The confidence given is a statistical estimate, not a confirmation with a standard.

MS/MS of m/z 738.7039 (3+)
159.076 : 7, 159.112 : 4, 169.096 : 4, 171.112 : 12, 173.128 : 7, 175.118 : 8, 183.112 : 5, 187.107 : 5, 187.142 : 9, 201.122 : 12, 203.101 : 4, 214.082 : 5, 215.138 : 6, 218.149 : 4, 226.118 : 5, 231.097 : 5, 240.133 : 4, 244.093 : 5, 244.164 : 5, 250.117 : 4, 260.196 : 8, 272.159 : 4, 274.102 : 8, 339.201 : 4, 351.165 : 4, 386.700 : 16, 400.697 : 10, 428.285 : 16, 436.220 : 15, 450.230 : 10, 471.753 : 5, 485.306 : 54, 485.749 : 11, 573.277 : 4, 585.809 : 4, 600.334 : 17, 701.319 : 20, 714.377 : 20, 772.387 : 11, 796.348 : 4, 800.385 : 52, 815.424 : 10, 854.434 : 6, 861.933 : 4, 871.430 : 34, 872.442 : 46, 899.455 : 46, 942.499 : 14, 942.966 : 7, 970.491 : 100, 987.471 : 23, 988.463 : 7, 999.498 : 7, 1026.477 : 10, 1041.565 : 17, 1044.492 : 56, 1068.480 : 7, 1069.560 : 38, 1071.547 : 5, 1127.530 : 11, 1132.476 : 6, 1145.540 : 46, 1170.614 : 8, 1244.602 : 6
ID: VSDNREVVAVTGDGTNDGPALK
Certainty: 99%
Modifications: none
Molecular formula: C91H152N28O36
Monoisotopic mass: 2213.0924 Da
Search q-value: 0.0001
Neutral mass: 2213.090 Da
Annotated peaks: b9 = 970.49 | y11 = 1044.49 | y5 = 485.31 | b7 = 800.39 | b8 = 899.46 | y9 = 872.44 | y12 = 1145.54 | b10 = 1069.56 | y10 = 987.47 | y7 = 714.38 | b6 = 701.32 | a10 = 1041.57 | y6 = 600.33 | y4 = 428.29 | a9 = 942.50 | internal VT = 201.12 | internal VA = 171.11 | b9²⁺ = 485.75 | a7 = 772.39 | y12-H2O = 1127.53 | y8 = 815.42 | y11-H2O = 1026.48 | b8²⁺ = 450.23 | b7²⁺ = 400.70 | y2 = 260.20 | b11 = 1170.61 | internal TGD = 274.10 | internal TG = 159.08 | internal VT-CO = 173.13 | y13 = 1244.60 | y9-H2O = 854.43 | internal GPA = 226.12 | b2 = 187.11 | internal VT-H2O = 183.11 | internal AVT = 272.16 | a2 = 159.11 | b11²⁺ = 585.81 | internal GPAL = 339.20 | b2-H2O = 169.10 | b6²⁺ = 351.17 | y12²⁺ = 573.28

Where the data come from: Species in the dataset: Aedes aegypti and Dengue virus. Enzyme: trypsin.